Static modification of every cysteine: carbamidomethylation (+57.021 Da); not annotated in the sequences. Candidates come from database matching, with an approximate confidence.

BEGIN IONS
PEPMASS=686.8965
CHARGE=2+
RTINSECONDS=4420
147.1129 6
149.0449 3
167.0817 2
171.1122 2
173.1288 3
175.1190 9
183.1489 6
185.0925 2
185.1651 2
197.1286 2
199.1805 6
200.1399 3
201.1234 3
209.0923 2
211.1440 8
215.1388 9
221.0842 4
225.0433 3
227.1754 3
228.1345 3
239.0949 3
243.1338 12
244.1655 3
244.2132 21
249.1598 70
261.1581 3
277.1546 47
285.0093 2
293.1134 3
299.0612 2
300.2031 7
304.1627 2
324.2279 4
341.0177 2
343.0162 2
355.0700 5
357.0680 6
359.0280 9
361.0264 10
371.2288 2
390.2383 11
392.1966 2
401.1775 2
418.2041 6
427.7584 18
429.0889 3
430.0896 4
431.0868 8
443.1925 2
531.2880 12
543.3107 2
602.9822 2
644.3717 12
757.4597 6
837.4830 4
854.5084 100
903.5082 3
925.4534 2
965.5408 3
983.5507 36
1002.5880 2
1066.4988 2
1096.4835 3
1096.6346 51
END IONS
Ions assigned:
y1+: 175.1190
y2+: 304.1627
y3+: 418.2041
y4+: 531.2880
y5+: 644.3717
y6+: 757.4597
y7+: 854.5084
y7++: 427.7584
y8+: 983.5507
y9+: 1096.6346
b2+: 277.1546
b3+: 390.2383
y3-NH3+: 401.1775
y7-NH3+: 837.4830
y8-H2O+: 965.5408
a2+: 249.1598
internal PL-CO: 183.1489
internal II-CO: 199.1805
internal IN-CO: 200.1399
internal PL: 211.1440
internal IE-CO: 215.1388
internal II: 227.1754
internal IN: 228.1345
internal IE: 243.1338
internal PLL: 324.2279
Leading candidate: YIIEPLLINER
Confidence in the match: confident
Modifications: none
Formula: C64H105N15O18
Error: +1.6 ppm
Organism: Entamoeba histolytica
Order not fixed by the main ion series: Y1-I2

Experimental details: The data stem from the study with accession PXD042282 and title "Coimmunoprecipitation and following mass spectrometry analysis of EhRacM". Sample: Entamoeba histolytica HM-1:IMSS. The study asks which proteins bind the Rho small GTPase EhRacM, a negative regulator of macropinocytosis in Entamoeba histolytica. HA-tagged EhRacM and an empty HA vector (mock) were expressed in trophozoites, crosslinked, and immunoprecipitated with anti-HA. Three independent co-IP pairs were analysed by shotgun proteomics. Digestion was done with trypsin. Analysis was carried out on Orbitrap Fusion Lumos.